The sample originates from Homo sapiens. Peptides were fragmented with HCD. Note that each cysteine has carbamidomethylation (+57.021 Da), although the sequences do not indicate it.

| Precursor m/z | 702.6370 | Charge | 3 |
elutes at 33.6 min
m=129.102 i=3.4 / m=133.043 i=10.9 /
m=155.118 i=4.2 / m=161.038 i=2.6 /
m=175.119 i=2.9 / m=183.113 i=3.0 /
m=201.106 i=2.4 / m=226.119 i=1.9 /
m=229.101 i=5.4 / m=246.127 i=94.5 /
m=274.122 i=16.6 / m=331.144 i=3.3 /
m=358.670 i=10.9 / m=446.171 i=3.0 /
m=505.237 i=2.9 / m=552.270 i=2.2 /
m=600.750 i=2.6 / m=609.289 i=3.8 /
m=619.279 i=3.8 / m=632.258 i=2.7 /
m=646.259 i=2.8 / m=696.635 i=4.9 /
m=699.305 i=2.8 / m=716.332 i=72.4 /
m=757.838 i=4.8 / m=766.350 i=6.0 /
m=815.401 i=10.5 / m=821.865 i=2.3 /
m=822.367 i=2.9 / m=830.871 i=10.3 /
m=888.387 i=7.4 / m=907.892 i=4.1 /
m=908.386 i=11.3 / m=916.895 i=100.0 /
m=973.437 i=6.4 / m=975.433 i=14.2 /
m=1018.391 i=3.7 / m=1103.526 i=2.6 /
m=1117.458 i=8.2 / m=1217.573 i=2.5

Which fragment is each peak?
175.12,y1 +R
505.24,y4 +SNE
619.28,y5 +N
716.33,y6 +P
358.67,y6(2+)
815.40,y7 +V
975.43,y8 +C
1103.53,y9 +K
552.27,y9(2+)
1217.57,y10 +N
609.29,y10(2+)
766.35,y13(2+) +QGE
830.87,y14(2+) +E
888.39,y15(2+) +D
916.90,y16(2+) +G
973.44,y17(2+) +I
274.12,b2 +CI
331.14,b3 +G
446.17,b4 +D
646.26,b11(2+)
699.31,y6-NH3
757.84,y13-NH3(2+)
821.87,y14-H2O(2+)
907.89,y16-H2O(2+)
908.39,y16-NH3(2+)
133.04,a1
246.13,a2
696.64,precursor-H2O(3+)
822.37,y14-H2O(2+) iso1

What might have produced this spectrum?
CIGDEQGENKCVPNSNER (prob. 99%)

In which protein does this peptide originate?
Lactotransferrin (LTF, P02788), residues 526 to 543.

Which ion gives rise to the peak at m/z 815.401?
The peak at m/z 815.401 is assigned to y7, which represents the last 7 residues (VPNSNER), charge 1+.

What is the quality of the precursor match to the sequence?
Theoretical m/z 702.6373; mass error -0.5 ppm.